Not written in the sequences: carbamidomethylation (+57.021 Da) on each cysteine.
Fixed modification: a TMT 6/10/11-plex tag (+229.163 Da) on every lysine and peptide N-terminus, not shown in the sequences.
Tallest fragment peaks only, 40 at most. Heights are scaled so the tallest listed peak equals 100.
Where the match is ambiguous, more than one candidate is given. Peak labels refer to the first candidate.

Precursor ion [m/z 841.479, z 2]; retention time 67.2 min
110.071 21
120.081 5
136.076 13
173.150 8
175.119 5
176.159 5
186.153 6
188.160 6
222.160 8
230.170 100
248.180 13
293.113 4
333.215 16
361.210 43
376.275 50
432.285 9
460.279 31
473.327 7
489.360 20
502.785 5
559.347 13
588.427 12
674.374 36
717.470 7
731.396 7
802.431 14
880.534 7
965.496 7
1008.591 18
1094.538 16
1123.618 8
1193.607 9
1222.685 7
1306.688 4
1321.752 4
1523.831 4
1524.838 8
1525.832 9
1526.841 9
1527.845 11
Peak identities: immonium Y at 136.076; cleaved tag at 230.170; internal-YE at 293.113; a1 at 333.215; b1 at 361.210; y1 at 376.275; a2 at 432.285; b2 at 460.279; y2 at 489.360; b3 at 559.347; y3 at 588.427; b4 at 674.374; y4 at 717.470; b5 at 731.396; b6 at 802.431; y5 at 880.534; b7 at 965.496; y7 at 1008.591; b8 at 1094.538; y8 at 1123.618; b9 at 1193.607; y9 at 1222.685; b10 at 1306.688; y10 at 1321.752
Peptide candidates:
  MVVDGAYEVIK - 99%
Chemical formula: C71[13C]8H130N14[15N]2O21S; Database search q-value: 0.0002; Measured neutral mass: 1680.943 Da; Order taken from the database: none

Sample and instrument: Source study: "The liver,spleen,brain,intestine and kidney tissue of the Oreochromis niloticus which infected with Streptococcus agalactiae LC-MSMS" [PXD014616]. The sample was obtained from Oreochromis niloticus niloticus. Conditions of this sample: fraction: 10. Proteins were digested with trypsin. The instrument in this experiment was Q Exactive; ions were fragmented by HCD.